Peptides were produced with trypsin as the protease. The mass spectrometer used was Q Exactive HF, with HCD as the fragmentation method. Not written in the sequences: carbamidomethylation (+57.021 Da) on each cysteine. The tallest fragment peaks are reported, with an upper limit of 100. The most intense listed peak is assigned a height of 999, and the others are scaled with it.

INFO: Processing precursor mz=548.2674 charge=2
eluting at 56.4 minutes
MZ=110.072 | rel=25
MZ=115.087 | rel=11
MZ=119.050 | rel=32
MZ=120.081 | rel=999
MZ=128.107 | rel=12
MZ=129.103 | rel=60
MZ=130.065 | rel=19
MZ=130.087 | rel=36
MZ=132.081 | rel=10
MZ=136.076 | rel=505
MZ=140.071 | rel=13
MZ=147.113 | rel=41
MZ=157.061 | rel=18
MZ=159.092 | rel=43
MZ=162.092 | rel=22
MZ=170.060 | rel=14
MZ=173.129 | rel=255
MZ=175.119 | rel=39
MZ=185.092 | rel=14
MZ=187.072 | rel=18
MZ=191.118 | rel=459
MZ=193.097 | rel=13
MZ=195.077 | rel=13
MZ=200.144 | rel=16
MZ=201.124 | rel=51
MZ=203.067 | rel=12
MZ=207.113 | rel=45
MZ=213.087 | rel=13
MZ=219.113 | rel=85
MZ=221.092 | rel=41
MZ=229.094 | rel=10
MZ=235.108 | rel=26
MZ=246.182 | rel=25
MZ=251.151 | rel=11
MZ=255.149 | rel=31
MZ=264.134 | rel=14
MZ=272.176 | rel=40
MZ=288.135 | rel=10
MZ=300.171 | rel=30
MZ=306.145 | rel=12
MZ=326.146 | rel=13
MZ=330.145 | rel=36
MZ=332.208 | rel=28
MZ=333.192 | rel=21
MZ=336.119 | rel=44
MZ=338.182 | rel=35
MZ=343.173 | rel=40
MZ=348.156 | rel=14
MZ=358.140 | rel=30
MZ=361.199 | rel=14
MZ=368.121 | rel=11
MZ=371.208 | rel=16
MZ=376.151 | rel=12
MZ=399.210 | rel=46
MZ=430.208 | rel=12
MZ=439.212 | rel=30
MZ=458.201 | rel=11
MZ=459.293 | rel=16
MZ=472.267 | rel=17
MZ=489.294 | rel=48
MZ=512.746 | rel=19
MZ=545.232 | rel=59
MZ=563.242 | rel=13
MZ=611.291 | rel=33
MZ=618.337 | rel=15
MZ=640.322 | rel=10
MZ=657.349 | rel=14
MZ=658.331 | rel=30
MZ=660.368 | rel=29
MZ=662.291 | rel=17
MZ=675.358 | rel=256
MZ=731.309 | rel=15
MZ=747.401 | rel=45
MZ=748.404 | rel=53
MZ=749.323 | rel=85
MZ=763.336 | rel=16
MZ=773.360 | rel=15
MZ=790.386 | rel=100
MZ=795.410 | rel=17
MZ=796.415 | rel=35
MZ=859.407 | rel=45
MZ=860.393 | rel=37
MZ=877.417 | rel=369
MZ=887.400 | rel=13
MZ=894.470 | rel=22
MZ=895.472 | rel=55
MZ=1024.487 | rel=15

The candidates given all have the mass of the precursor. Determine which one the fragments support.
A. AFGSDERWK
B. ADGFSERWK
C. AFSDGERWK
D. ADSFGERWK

C, sequence AFSDGERWK. A count of matched b and y ions gives 10 for A, 8 for B, 14 for C and 10 for D.

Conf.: firm
Identified fragments:
mz,ion
120.081,imm. F
191.118,a2
877.417,y7
675.358,y5
790.386,y6
219.113,b2
129.103,y1-H2O
489.294,y3
859.407,y7-H2O
207.113,internal-FS-CO
159.092,imm. W
147.113,y1
343.173,internal-GER
860.393,y7-NH3
130.087,y1-NH3
338.182,y5²⁺
658.331,y5-NH3
439.212,y7²⁺
235.108,internal-FS
333.192,y2
512.746,y8²⁺
187.072,internal-GE
472.267,y3-NH3
763.336,b7
1024.487,y8
618.337,y4
773.360,y6-NH3
657.349,y5-H2O
203.067,internal-SD
306.145,b3
430.208,y7-H2O²⁺
458.201,internal-DGER
288.135,b3-H2O